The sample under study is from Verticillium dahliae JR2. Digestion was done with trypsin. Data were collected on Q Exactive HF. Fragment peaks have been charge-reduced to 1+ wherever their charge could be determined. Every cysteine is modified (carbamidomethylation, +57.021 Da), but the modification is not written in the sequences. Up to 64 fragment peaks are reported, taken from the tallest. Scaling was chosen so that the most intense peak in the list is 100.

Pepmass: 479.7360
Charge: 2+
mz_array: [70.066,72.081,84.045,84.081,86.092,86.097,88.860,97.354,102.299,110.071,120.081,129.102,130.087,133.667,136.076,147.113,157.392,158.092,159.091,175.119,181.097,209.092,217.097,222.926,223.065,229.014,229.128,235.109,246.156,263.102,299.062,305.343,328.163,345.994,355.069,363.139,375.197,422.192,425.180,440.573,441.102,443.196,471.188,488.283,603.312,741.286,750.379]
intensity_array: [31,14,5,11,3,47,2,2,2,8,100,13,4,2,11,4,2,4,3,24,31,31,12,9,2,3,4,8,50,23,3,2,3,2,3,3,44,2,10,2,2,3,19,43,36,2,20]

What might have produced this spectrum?
(pyro)-QPFDLEAR
Conf.: secure, 99%

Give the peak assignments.
imm P (70.066) | a(1) (84.045) | imm L/I (86.097) | imm F (120.081) | y(1)-NH3 (158.092) | y(1) (175.119) | a(2) (181.097) | b(2) (209.092) | y(2)-NH3 (229.128) | int. FD-CO (235.109) | y(2) (246.156) | int. FD (263.102) | a(3) (328.163) | y(3) (375.197) | a(4) (443.196) | b(4) (471.188) | y(4) (488.283) | y(5) (603.312) | y(6) (750.379)

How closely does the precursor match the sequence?
The computed m/z is 479.7351; the error is therefore +1.9 ppm.

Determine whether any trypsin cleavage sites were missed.
No missed sites.

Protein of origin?
Heat shock protein Hsp88 (BJF96_g2480, A0A2J8CB36), residues 438 to 445.